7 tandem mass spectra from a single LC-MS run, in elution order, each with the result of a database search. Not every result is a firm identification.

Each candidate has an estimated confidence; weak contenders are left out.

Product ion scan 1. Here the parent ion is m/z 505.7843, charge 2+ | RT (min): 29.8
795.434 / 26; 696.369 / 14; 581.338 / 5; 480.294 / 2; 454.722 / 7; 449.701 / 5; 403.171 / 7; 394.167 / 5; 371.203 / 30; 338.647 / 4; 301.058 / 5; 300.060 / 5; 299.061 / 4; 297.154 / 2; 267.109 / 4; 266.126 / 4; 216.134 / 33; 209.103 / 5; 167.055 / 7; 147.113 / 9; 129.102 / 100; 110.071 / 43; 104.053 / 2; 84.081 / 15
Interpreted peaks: 147.113 -> y1 | 480.294 -> y4 | 581.338 -> y5 | 696.369 -> y6 | 795.434 -> y7 | 216.134 -> b2 | 129.102 -> y1-H2O | 84.081 -> imm K-NH3 | 110.071 -> imm H
Rank 1: SKVDTPHVK
Certainty: almost certain
Other possibilities: none found
Matched intensity: 72%
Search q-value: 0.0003
Order taken from the database: S1-K2, P6-V8

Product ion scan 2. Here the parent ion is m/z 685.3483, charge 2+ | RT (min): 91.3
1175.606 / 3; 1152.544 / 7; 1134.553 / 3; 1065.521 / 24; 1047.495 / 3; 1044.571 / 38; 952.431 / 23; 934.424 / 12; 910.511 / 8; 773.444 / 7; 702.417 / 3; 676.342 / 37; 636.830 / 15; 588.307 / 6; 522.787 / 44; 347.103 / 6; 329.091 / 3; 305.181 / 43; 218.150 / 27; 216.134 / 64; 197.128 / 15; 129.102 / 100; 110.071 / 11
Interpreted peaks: 218.150 -> y2 | 305.181 -> y3 | 702.417 -> y7 | 773.444 -> y8 | 910.511 -> y9 | 347.103 -> b3 | 952.431 -> b9 | 1065.521 -> b10 | 1152.544 -> b11 | 329.091 -> b3-H2O | 934.424 -> b9-H2O | 1047.495 -> b10-H2O | 676.342 -> precursor-H2O^2 | 216.134 -> int(SK) | 110.071 -> imm H
Rank 1: EC[+57.0215]GLHAGNLISKA
Certainty: about even
Other possibilities: EC[+57.0215]GLHAGNIISKA (about even)
I/L variants: identical fragment masses.

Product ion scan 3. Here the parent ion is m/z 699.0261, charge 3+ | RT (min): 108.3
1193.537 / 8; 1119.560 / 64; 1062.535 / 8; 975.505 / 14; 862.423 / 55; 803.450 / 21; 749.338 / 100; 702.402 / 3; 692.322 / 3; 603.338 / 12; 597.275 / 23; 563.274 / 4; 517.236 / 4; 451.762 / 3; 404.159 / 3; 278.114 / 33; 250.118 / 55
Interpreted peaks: 603.338 -> y4 | 702.402 -> y5 | 803.450 -> y6 | 451.762 -> y7^2 | 1193.537 -> b10 | 597.275 -> b10^2
Rank 1: AHRLEINEDDVTVKNWR
Certainty: highly likely
Other possibilities: none found
Matched intensity: 17%
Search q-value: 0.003
Order taken from the database: A1-D10, K14-R17

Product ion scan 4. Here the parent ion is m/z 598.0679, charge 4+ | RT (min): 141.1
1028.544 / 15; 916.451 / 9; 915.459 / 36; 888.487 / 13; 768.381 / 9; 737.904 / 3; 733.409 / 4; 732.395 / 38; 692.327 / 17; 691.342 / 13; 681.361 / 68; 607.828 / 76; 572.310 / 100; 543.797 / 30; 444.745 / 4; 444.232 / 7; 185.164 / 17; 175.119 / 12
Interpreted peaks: 175.119 -> y1 | 732.395 -> y7 | 888.487 -> y9 | 444.745 -> y9^2 | 543.797 -> y11^2 | 572.310 -> y12^2 | 607.828 -> y13^2 | 737.904 -> y15^2 | 681.361 -> b7 | 768.381 -> b8 | 915.459 -> b9 | 1028.544 -> b10
Rank 1: SPDKPVGSFLFAGPTGVGKTEAAR
Certainty: highly likely
Other possibilities: none found
Matched intensity: 86%
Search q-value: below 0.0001
Order taken from the database: S1-G7, P14-T15, G16-V17, G18-A23

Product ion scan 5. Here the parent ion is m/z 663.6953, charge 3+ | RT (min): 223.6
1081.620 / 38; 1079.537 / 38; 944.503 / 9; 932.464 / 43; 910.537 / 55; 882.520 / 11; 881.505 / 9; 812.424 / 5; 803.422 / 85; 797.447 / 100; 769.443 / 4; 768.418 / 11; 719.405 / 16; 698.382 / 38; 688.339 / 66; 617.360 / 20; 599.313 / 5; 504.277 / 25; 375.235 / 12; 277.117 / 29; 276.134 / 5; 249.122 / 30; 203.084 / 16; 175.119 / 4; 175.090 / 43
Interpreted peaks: 175.119 -> y1 | 375.235 -> y3 | 504.277 -> y4 | 617.360 -> y5 | 803.422 -> y7 | 932.464 -> y8 | 1079.537 -> y9 | 599.313 -> b5 | 698.382 -> b6 | 797.447 -> b7 | 910.537 -> b8 | 249.122 -> int(FE-CO) | 277.117 -> int(FE)
Rank 1: VLRDDVVIFEGELESLR
Certainty: almost certain
Other possibilities: none found
Matched intensity: 68%
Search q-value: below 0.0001
Order taken from the database: V1-D5, G11-E12, S15-L16

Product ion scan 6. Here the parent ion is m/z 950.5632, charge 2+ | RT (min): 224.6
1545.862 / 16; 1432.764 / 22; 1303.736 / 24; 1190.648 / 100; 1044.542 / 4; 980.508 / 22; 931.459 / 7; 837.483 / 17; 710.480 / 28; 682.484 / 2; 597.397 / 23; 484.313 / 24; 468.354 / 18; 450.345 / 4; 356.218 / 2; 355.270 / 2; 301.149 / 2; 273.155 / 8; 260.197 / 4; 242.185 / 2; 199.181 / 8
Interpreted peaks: 260.197 -> y2 | 980.508 -> y8 | 1190.648 -> y10 | 1303.736 -> y11 | 1432.764 -> y12 | 1545.862 -> y13 | 837.483 -> y14^2 | 355.270 -> b3 | 468.354 -> b4 | 597.397 -> b5 | 710.480 -> b6 | 242.185 -> y2-H2O | 450.345 -> b4-H2O | 199.181 -> a2 | 682.484 -> a6 | 356.218 -> int(LEL) | 484.313 -> int(IKLE)
Rank 1: LIKLELPLPTYEMVLK
Certainty: highly likely
Other possibilities: none found
Matched intensity: 94%
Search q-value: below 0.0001
Order taken from the database: P7-L8, P9-V14, L15-K16

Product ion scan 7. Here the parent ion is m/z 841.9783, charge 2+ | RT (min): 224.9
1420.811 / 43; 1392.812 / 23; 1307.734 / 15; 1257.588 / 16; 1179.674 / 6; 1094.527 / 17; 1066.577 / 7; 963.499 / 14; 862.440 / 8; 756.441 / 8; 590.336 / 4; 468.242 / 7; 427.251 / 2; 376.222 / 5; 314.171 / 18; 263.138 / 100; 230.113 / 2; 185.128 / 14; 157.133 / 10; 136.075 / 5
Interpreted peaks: 263.138 -> y2 | 376.222 -> y3 | 230.113 -> b2 | 1066.577 -> b9 | 1179.674 -> b10 | 590.336 -> b10^2 | 1307.734 -> b11 | 1420.811 -> b12 | 1392.812 -> a12 | 468.242 -> int(PELQ)
Rank 1: TQLLRVEPELQLPF
Certainty: highly likely
Other possibilities: none found
Matched intensity: 66%
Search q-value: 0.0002
Order taken from the database: T1-Q2, L3-E9, P13-F14
Likely co-fragmented peptide: AIELYMTSMADAVIR (2+, m/z 842.42): 185.128 -> b2 | 314.171 -> b3 | 427.251 -> b4 | 862.440 -> y8 | 1094.527 -> y10 | 1257.588 -> y11

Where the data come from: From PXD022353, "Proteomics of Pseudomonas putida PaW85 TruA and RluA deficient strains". The biological material was derived from Pseudomonas putida KT2440. Sample conditions: strain: PaW85 (KT2440 isogenic); material: whole cells; genotype: truA deletion; medium: M9 glucose + casamino acids; time: mid-log phase. Enzymatic digestion was performed using trypsin. Instrument: LTQ Orbitrap XL.